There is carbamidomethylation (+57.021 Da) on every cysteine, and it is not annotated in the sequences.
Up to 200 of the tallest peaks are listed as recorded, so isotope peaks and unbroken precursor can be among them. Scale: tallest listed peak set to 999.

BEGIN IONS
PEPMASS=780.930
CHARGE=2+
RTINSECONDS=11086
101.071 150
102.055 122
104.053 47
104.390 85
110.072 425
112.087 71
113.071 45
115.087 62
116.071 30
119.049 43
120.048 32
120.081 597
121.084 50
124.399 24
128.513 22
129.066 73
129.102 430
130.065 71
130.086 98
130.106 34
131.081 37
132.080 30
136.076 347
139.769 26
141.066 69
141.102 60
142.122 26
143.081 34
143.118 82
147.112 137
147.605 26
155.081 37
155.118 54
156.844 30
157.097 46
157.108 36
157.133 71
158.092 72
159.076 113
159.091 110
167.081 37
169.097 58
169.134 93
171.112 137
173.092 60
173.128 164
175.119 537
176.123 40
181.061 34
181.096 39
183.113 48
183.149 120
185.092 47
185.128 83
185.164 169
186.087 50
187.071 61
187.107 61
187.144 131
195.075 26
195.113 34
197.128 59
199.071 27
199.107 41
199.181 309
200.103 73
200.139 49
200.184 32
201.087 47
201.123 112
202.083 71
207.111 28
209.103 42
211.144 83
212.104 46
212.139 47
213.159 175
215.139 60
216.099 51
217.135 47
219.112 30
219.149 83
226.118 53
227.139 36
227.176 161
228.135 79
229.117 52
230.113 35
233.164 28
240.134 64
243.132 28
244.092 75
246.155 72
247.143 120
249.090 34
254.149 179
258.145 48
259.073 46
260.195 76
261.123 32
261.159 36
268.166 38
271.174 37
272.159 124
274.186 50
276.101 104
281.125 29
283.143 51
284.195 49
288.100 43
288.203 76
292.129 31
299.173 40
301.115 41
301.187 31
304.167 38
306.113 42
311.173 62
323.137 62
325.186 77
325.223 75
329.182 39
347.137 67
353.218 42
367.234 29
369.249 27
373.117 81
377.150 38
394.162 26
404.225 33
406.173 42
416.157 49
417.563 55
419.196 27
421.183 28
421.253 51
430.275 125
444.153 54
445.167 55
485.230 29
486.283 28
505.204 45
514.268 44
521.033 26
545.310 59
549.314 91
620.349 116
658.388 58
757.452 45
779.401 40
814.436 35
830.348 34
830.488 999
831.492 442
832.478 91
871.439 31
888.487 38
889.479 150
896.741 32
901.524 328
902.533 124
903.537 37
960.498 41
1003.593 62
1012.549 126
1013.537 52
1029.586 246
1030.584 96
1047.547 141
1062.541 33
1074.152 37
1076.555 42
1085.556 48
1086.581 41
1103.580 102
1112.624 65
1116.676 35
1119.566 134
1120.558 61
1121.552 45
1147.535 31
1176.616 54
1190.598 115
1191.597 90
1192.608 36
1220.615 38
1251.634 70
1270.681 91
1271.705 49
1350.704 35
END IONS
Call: LLGTM[Oxidation]QAPIAQFVR
Reliability: 99%
Mods: oxidation on M5
Theoretical neutral mass: 1559.8494 Da
Cleavages seen: 11 of 13
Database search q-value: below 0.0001
From protein: Large ribosomal subunit protein uL10 (rplJ, Q7WRE1)
Taxon: Bordetella bronchiseptica
Ions assigned: 101.071 is immonium Q, 104.053 is immonium M, 112.087 is immonium R-NH3, 120.081 is immonium F, 121.084 is immonium F M+1, 157.108 is y1-H2O, 158.092 is y1-NH3, 175.119 is y1, 176.123 is y1 M+1, 199.181 is a2, 200.184 is a2 M+1, 227.176 is b2, 254.149 is internal LGT-H2O, 272.159 is internal LGT, 274.186 is y2, 284.195 is b3, 288.100 is internal GTM[Oxidation]-H2O, 306.113 is internal GTM[Oxidation], 347.137 is internal M[Oxidation]QA, 353.218 is internal APIA, 367.234 is b4-H2O, 377.150 is internal TM[Oxidation]Q, 404.225 is y3-NH3, 419.196 is internal LGTM[Oxidation], 421.253 is y3, 514.268 is b5-H2O, 549.314 is y4, 620.349 is y5, 830.488 is y7, 831.492 is y7 M+1, 901.524 is y8, 902.533 is y8 M+1, 903.537 is y8 M+2, 1012.549 is b10, 1029.586 is y9, 1030.584 is y9 M+1, 1112.624 is y10-CH4SO, 1176.616 is y10, 1270.681 is y12-CH4SO

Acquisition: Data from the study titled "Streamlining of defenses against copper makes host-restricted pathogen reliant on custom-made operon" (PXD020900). The sample comes from Bordetella bronchiseptica. The study examines how Bordetella species cope with copper excess. Bacteria grown in Stainer-Scholte medium with or without 2 mM CuSO4 were analysed by shotgun proteomics of soluble and insoluble fractions to find copper-induced proteins. Experimental condition: material: cells; medium: Stainer-Scholte medium. Peptides were generated by digestion with trypsin. Acquired on Q Exactive.